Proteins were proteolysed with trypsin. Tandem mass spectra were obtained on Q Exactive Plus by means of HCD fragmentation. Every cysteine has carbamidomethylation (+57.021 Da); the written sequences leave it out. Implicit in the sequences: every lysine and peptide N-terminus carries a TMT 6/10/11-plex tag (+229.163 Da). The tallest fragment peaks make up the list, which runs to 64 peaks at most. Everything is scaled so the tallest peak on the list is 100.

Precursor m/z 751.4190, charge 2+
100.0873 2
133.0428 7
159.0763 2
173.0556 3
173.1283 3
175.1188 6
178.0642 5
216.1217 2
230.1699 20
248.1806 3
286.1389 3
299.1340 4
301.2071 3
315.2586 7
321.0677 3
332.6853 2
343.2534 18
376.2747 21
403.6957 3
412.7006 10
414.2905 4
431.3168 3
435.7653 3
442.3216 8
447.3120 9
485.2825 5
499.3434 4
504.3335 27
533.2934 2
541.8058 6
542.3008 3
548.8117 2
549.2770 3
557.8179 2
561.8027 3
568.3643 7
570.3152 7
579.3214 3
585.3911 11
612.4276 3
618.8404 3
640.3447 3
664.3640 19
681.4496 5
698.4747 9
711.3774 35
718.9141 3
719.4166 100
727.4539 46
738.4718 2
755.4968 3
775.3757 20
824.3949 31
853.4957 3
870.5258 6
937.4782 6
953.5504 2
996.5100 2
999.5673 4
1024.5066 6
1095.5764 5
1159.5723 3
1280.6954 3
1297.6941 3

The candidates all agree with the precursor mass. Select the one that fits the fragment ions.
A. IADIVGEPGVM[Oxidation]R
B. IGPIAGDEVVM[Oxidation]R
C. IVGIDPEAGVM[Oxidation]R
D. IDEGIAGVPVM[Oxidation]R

Option: C; peptide: IVGIDPEAGVM[Oxidation]R. Matched b and y ion counts: 4 for A, 6 for B, 10 for C and 3 for D.

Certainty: 99%
Assigned peaks: y1 (175.1188) | tag ion (230.1699) | int(GID) (286.1389) | a1 (315.2586) | b1 (343.2534) | b2 (442.3216) | y5-CH4SO (485.2825) | b3 (499.3434) | y5 (549.2770) | b4 (612.4276) | y7-CH4SO (711.3774) | prec-CH4SO²⁺ (719.4166) | b5 (727.4539) | y7 (775.3757) | b7 (953.5504) | y10-CH4SO (996.5100) | y11-CH4SO (1095.5764) | y11 (1159.5723)